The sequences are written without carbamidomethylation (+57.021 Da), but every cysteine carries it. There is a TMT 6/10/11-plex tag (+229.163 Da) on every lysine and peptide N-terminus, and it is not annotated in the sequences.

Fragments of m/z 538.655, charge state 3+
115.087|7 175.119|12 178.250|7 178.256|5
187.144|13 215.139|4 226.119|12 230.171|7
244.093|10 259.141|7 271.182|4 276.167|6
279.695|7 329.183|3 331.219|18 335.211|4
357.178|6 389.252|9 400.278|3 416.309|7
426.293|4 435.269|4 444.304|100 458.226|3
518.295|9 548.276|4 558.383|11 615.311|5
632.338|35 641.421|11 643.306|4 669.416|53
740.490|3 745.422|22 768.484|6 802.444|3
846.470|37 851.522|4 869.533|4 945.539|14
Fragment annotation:
mz,ion
175.119,y1
187.144,int. TL-CO
215.139,int. TL
226.119,int. PQ
230.171,cleaved tag
244.093,int. NE
259.141,y2-NH3
276.167,y2
329.183,int. QVT
331.219,b1
357.178,int. LNE
389.252,y3
416.309,a2
426.293,b2-H2O
444.304,b2
458.226,int. TLNE
518.295,y4
615.311,y5-NH3
632.338,y5
641.421,a4
669.416,b4
740.490,a5
745.422,y6
768.484,b5
846.470,y7
851.522,b6-H2O
869.533,b6
945.539,y8
Hits: {"TLPQVTLNEITR": "99%"}
Formula: C68[13C]4H125N18[15N]O22
Explained intensity: 87%
Cleavages seen: 10 of 11
Taxon: Desulfitobacterium hafniense
Residues whose order the peaks leave open: P3-Q4

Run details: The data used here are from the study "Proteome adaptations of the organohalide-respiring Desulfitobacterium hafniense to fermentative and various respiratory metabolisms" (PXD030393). Sample origin: Desulfitobacterium hafniense DCB-2. Conditions of this sample: strain: DCB-2; material: cells; extract: OFF-Gel peptide fraction; fraction: 03. The proteins underwent trypsin digestion. The fragmentation method was HCD, and the measurements were made on Orbitrap Fusion Lumos.